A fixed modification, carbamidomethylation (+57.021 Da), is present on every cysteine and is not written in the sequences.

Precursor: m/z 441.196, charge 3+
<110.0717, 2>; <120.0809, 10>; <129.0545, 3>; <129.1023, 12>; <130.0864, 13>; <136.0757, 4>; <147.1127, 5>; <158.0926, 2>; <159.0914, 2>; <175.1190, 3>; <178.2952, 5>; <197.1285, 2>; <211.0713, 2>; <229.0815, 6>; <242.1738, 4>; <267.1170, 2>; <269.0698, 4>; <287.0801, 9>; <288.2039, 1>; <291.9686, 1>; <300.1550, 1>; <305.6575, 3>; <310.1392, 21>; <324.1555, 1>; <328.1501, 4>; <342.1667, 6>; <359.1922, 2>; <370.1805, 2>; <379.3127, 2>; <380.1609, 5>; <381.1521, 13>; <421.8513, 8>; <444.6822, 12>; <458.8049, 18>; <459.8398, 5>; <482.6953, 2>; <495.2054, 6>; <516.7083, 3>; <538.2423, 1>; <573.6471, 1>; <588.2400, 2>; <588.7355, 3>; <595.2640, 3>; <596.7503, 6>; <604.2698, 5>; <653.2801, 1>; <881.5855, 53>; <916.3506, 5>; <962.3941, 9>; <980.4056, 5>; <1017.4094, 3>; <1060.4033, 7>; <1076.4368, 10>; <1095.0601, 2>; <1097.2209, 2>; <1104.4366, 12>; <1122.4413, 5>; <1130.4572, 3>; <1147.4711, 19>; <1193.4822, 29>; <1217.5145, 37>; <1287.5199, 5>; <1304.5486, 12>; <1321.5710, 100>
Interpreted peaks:
  120.0809 immonium F
  129.1023 y1-H2O
  130.0864 y1-NH3
  136.0757 immonium Y
  147.1127 y1
  538.2423 y9-H2O++
  595.2640 y10-H2O++
  604.2698 y10++
  916.3506 b7
  962.3941 y8-H2O
  980.4056 y8
  1017.4094 b8
  1076.4368 a9
  1104.4366 b9
  1321.5710 prec
Call: NNIPYFETSAK + a calcium ion in place of two protons (+37.947 Da) (site open)
Est. probability: 0.40
Observed mass: 1320.566 Da

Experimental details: Derived from Homo sapiens. Experimental condition: strain: Jurkat T cells with Raji B cells; material: cell lysate; extract: Strep-Tactin affinity purification of PD-1 complexes. Digestion protease: trypsin. Acquired on Orbitrap Fusion Lumos. Fragment peaks have been charge-reduced to 1+ wherever their charge could be determined.